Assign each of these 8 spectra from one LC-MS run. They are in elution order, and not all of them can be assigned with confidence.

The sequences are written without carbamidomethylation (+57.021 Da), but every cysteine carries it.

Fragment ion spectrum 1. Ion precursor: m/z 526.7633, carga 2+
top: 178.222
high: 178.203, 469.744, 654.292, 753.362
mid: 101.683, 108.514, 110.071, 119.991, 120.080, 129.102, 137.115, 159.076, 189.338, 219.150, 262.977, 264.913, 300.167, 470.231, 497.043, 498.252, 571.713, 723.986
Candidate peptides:
* GK[+114.0429]VCFEAK | highly likely, 90%
Matched intensity: 28% | Bond coverage: 3 of 7 | Protein: Heterogeneous nuclear ribonucleoprotein U-like protein 2 (HNRNPUL2, Q1KMD3) | Location: 290-297
Annotation:
ion	m/z
y5	654.292
y6	753.362
y7 2+	498.252
b2	300.167
y1-H2O	129.102
immonium F	120.080

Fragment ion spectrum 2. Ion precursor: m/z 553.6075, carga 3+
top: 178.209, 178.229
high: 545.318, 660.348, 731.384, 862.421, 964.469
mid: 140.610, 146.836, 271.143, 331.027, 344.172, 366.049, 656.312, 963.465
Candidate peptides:
* SK[+114.0429]GAHTTMADALWR | highly likely, 90%
Matched intensity: 37% | Bond coverage: 5 of 13 | Protein: Protein polybromo-1 (PBRM1, Q86U86) | Location: 1655-1668
Annotation:
ion	m/z
y4	545.318
y5	660.348
y6	731.384
y7	862.421
y8	963.465
y2-NH3	344.172
y12-H2O 2+	656.312

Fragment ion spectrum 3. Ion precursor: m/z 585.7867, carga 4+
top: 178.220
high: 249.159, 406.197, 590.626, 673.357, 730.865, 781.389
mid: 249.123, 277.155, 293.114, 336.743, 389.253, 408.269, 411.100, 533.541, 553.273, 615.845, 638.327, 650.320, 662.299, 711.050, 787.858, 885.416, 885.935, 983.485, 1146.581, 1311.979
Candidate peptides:
* IYEFPETDDEEENKLVK[+114.0429]K | highly likely, 90%
Matched intensity: 46% | Bond coverage: 9 of 17 | Protein: Septin-7 (SEPTIN7, Q16181) | Location: 222-239
Annotation:
ion	m/z
y2	389.253
y9 2+	615.845
y10 2+	673.357
y11 2+	730.865
y12 2+	781.389
b2	277.155
b3	406.197
b4	553.273
b5	650.320
y14-NH3 2+	885.935
a2	249.159
internal YE	293.114

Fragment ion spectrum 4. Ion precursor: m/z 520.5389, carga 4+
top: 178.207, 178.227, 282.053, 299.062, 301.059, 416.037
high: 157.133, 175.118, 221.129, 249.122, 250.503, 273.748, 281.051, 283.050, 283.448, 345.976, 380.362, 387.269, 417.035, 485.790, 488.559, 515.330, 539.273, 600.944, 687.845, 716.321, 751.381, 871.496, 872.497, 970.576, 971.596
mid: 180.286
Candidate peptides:
* ALVHLGCVCVVNK[+114.0429]QLVR | highly likely, 90%
Matched intensity: 24% | Bond coverage: 6 of 16 | Protein: DNA polymerase epsilon catalytic subunit A (POLE, Q07864) | Location: 1437-1453
Annotation:
ion	m/z
y1	175.118
y3	387.269
y4	515.330
y6	871.496
y7	970.576
y7 2+	485.790
b7	751.381
a2	157.133
y6 M+1	872.497

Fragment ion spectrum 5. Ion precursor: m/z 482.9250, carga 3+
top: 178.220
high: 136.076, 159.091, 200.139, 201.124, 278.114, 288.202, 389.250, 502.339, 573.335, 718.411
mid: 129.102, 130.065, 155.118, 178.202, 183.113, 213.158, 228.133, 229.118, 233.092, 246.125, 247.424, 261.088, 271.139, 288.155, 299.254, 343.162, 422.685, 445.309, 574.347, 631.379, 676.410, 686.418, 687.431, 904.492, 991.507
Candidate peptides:
* NLDLSWSELK[+114.0429]K | highly likely, 95%
Matched intensity: 36% | Bond coverage: 8 of 10 | Protein: Nuclear pore complex protein Nup160 (NUP160, Q12769) | Location: 486-496
Annotation:
ion	m/z
y2	389.250
y3	502.339
y4	631.379
y5	718.411
y6	904.492
y7	991.507
b2	228.133
b3	343.162
y1-H2O	129.102
a2	200.139
immonium W	159.091

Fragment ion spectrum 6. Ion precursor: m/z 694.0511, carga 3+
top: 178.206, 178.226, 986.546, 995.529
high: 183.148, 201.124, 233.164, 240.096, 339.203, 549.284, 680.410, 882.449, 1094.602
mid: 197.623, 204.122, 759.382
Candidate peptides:
* [+42.0106]-SQVLFHQLVPLQVK[+114.0429]CK | highly likely, 85%
Matched intensity: 62% | Bond coverage: 4 of 15 | Protein: Spindle assembly abnormal protein 6 homolog (SASS6, Q6UVJ0) | Location: 2-17
Annotation:
ion	m/z
y3	549.284
y7	986.546
b7	882.449
b8	995.529
b9	1094.602
y5-NH3	759.382
b2-H2O	240.096
internal PLQ	339.203
internal PLQVK[+114.0429]	680.410

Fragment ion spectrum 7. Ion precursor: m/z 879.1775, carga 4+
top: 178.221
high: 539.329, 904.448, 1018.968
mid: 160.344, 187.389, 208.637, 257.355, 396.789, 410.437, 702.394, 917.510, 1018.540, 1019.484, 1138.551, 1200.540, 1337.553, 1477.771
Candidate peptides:
* FLK[+114.0429]SGDAAIVDM[+15.9949]VPGKPMCVESFSDYPPLGR | about even, 55%
Annotation:
ion	m/z
y5	539.329
y6	702.394
y10	1138.551
y18 2+	1018.968
b8	904.448

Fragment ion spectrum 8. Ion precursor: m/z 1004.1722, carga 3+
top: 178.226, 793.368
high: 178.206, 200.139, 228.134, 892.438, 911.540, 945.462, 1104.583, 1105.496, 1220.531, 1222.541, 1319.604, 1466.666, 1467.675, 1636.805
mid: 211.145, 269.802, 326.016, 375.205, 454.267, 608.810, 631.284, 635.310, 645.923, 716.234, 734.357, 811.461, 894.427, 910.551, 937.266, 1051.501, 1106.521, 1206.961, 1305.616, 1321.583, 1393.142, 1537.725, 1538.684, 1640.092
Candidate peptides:
* IPVSGPFLVK[+114.0429]TGYAFVDCPDESWALK | highly likely, 90%
Matched intensity: 23% | Bond coverage: 10 of 25 | Protein: Insulin-like growth factor 2 mRNA-binding protein 3 (IGF2BP3, O00425) | Location: 27-52
Annotation:
ion	m/z
y8	945.462
y9	1105.496
y10	1220.531
y11	1319.604
y12	1466.666
y13	1537.725
b2	211.145
b5	454.267
b8	811.461
b9	910.551
y12 M+1	1467.675

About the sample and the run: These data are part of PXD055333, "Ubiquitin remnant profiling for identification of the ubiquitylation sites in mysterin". The sample was obtained from Homo sapiens. Experimental condition: strain: HEK293T; material: cells; genotype: mysterin RING finger and ATPase mutant (H4014N/K2426A/K2775A) overexpression; extract: K-ε-GG ubiquitin remnant peptide enrichment. Enzymatic digestion was performed using trypsin. The instrument in this experiment was Orbitrap Fusion Lumos; ions were fragmented by HCD.